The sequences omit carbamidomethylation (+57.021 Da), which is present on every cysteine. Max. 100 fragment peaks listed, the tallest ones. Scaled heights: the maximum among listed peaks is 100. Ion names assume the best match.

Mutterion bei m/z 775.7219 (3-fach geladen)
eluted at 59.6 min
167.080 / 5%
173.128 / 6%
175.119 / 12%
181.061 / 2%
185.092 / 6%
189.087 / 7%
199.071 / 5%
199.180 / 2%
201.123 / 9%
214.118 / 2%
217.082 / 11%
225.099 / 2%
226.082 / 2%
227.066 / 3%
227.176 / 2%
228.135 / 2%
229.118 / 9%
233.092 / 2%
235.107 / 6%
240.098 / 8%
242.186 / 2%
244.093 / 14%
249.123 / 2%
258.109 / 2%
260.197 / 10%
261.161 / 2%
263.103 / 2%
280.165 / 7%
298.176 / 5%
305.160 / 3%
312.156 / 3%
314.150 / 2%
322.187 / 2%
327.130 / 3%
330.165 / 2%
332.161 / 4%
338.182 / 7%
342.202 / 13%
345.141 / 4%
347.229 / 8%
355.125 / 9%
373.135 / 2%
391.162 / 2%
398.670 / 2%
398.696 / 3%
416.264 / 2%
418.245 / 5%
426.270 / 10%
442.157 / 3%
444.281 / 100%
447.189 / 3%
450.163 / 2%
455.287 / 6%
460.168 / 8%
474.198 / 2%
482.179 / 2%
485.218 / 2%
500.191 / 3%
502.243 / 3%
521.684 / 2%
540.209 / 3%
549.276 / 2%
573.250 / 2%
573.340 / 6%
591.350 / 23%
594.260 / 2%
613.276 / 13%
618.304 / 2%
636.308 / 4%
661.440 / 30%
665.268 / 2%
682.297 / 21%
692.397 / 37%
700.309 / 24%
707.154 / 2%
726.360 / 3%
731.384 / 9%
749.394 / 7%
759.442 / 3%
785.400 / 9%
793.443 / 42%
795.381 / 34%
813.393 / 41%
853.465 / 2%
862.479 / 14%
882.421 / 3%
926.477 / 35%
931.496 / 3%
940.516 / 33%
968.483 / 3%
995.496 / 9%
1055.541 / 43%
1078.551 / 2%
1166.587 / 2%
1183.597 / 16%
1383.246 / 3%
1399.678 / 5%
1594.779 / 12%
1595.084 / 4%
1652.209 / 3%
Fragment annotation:
167.080 → internal-PS-H2O
173.128 → a2
185.092 → internal-PS
189.087 → internal-SE-CO
199.071 → internal-SE-H2O
199.180 → internal-IL-CO
201.123 → b2
217.082 → internal-SE
225.099 → internal-SH
227.176 → internal-IL
235.107 → internal-DF-CO
240.098 → internal-EQ-H2O
242.186 → y2-H2O
244.093 → internal-QD
249.123 → internal-FT
258.109 → internal-EQ
260.197 → y2
263.103 → internal-DF
280.165 → internal-PSL-H2O
298.176 → internal-PSL
312.156 → internal-LSE-H2O
314.150 → internal-FPS-H2O
327.130 → internal-SEQ-H2O
330.165 → internal-LSE
332.161 → internal-FPS
338.182 → b3
345.141 → internal-SEQ
347.229 → y3
355.125 → internal-EQD-H2O
373.135 → internal-EQD
391.162 → internal-QDF
426.270 → y4-H2O
444.281 → y4
460.168 → internal-SEQD
485.218 → b4
500.191 → internal-SHM(ox)Q
549.276 → b5-CH4SO
573.340 → y5-H2O
591.350 → y5
613.276 → b5
636.308 → b6-CH4SO
682.297 → b6-H2O
692.397 → y6
700.309 → b6
749.394 → b7-CH4SO
785.400 → a7
793.443 → y7
795.381 → b7-H2O
813.393 → b7
862.479 → b8-CH4SO
926.477 → b8
940.516 → y8
995.496 → b9-H2O
1055.541 → y9
1078.551 → b10-CH4SO
1183.597 → y10
1399.678 → y12
Proposed sequence: LSHM(ox)QSILSEQDFTTFPSLK (99%)
PTMs: oxidation on M4
Chemical formula: C103H161N25O34S
Theoretical neutral mass: 2324.1358 Da
Share of listed intensity explained: 80%
Bond coverage: 16 of 19
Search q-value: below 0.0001
Protein match: Eh domain containing/past-1-related (A0A3Q0KCZ7)
Location: 350-369
Taxon: Schistosoma mansoni
Precursor neutral mass: 2324.144 Da
Residues the ladder does not order: L1-S2, S9-E10, L19-K20

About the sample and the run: Origin (species): Schistosoma mansoni. Experimental condition: material: esophageal fragment; time: adult, 45 days after mouse infection. Protein digestion was performed with trypsin.